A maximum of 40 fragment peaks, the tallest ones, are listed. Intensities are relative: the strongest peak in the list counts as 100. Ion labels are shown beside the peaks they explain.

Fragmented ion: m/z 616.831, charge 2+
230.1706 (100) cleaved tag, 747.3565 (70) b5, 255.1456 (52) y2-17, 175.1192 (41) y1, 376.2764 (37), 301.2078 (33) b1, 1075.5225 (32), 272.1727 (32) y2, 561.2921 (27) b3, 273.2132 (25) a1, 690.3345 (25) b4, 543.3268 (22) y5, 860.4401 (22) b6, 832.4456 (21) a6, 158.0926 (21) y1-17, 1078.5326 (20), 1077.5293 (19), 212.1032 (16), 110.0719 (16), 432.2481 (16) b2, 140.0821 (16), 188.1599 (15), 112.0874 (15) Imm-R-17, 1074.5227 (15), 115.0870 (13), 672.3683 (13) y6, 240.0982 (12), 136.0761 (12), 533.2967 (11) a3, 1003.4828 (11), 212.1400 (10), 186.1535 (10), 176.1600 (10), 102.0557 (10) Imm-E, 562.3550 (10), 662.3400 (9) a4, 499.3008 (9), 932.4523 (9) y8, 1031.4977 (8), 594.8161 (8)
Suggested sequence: [TMT6plex]-AMEEGLTPR
Estimated confidence: almost certain, 99%
Modified residues: a TMT 6/10/11-plex tag on the N-terminus
Chemical formula: C49[13C]4H90N13[15N]O17S
Monoisotopic mass: 1231.6434 Da
Explained intensity: 66%
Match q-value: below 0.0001
Protein match: Methionine--tRNA ligase, cytoplasmic (Mars1, Q68FL6)
Taxon: Mus musculus
Order not shown by the fragments: none

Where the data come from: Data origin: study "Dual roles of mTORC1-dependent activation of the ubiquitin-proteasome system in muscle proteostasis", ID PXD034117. The analysed material came from Mus musculus. Sample details: material: skeletal muscle. Protease for the digest: trypsin. MS used: Q Exactive HF.